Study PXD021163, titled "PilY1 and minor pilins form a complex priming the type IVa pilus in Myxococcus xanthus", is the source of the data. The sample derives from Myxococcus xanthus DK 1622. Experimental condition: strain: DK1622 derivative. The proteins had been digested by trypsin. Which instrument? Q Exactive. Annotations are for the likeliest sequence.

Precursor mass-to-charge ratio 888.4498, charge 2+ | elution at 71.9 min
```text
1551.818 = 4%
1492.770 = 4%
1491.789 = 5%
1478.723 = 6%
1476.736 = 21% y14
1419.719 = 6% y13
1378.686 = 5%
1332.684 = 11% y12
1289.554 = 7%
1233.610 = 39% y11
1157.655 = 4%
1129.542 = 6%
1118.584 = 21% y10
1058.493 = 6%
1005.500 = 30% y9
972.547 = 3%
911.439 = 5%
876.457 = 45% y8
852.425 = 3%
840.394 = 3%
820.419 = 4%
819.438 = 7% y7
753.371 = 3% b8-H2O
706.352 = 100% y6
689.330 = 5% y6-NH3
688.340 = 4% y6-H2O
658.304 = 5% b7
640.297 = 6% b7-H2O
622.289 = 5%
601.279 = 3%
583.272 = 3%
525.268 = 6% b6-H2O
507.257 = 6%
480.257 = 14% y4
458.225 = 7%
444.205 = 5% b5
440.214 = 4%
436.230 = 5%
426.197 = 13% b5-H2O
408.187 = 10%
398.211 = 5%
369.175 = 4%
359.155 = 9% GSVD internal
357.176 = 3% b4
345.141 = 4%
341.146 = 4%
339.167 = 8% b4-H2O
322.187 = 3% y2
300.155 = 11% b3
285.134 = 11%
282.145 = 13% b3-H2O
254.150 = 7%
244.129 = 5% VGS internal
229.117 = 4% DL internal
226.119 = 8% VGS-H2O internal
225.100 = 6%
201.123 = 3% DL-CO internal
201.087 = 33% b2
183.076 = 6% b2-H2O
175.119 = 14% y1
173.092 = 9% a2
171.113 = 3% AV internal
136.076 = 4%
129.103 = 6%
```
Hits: {"EAVGSVDLEGIPEGTFR": 0.90}
Share of listed intensity explained: 75%
Precursor neutral mass: 1774.885 Da
Order not shown by the fragments: E1-A2, P12-E13, G14-T15